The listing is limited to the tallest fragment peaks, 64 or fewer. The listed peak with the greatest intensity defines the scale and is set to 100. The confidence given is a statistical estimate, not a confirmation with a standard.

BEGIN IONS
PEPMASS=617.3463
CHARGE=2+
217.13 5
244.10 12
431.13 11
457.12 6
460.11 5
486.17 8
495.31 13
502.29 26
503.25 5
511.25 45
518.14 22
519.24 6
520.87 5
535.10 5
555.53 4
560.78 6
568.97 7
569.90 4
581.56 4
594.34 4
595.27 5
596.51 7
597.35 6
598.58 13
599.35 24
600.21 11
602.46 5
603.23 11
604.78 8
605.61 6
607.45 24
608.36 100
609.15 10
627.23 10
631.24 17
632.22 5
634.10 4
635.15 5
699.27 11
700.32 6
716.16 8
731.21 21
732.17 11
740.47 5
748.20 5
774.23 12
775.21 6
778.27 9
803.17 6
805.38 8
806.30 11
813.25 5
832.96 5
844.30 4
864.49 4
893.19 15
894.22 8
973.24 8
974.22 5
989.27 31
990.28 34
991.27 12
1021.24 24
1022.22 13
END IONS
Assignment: LVQDFISGNLK
Confidence: 0.99
Could also be: n/a
Cleavages seen: 6 of 10
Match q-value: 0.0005
Protein: Glycosyltransferase (KP509_16G058500, A0A8T2T3C3)
Residues whose order the peaks leave open: Q3-D4, G8-K11
Assigned peaks:
431.13 → y4
502.29 → y9-H2O^2
511.25 → y9^2
518.14 → y5
519.24 → y5 13C
560.78 → y10^2
603.23 → b5
608.36 → precursor-H2O^2
631.24 → y6
632.22 → y6 13C
699.27 → b6-NH3
700.32 → b6-NH3 13C
716.16 → b6
778.27 → y7
803.17 → b7

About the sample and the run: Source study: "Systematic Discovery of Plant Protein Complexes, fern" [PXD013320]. Source species: Ceratopteris richardii. Conditions of this sample: run type: fraction series; material: frond extract; extract: native extract, size exclusion chromatography. Peptides were produced with trypsin as the protease. Data acquired on Orbitrap Fusion. Fragment tolerance: 0.5 m/z.